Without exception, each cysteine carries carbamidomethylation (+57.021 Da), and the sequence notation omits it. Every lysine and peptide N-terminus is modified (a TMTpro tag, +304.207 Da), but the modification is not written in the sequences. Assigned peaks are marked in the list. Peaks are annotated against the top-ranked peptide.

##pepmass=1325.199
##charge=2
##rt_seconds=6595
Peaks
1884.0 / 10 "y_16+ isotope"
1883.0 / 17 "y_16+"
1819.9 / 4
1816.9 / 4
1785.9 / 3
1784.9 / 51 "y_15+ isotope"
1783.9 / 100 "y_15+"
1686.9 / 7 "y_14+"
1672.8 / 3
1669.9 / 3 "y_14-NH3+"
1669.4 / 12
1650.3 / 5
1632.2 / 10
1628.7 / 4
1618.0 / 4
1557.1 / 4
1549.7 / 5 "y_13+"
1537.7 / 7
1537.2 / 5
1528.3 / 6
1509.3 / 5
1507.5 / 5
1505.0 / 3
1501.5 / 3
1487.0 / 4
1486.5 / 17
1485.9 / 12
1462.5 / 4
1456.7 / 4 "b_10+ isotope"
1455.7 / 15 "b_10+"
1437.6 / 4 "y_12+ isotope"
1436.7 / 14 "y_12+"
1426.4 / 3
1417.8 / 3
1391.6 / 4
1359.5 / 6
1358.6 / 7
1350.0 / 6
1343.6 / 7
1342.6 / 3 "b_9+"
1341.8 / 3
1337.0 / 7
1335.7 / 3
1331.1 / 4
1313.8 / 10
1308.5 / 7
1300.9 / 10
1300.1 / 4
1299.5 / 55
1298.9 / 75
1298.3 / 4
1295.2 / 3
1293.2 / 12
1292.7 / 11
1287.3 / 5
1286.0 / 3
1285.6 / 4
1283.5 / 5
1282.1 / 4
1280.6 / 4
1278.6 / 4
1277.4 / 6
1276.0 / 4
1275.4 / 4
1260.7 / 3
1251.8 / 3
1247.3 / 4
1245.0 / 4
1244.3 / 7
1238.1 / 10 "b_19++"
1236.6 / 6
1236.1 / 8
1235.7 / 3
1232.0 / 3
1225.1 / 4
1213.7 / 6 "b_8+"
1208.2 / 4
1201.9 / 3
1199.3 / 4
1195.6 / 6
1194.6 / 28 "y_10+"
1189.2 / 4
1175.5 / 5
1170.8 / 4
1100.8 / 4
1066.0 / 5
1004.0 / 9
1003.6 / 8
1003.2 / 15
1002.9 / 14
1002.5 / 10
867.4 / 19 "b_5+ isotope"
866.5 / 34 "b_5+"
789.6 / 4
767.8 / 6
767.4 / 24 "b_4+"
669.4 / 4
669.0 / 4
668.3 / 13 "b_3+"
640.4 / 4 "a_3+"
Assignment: SEFVVPHLELPSWLTTGNYR 90%
Elemental formula: C117[13C]7H186N28[15N]2O34 | Calculated mass: 2648.3923 Da | Share of listed intensity explained: 40% | Backbone bonds with an ion: 9 of 19 | Observed mass: 2648.383 Da | Residues the ladder does not order: S1-F3, P11-Y19

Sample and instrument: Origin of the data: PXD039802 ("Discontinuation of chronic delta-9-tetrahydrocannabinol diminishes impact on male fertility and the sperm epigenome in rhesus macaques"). Biological source: Macaca mulatta. Experimental condition: run type: fraction series; material: seminal fluid; mixed conditions: pre-THC, moderate THC, heavy THC and post-discontinuation samples plus pooled reference. Cleaved with trypsin. Instrument used: Orbitrap Fusion. MS2 resolution: low (0.5 m/z tolerance).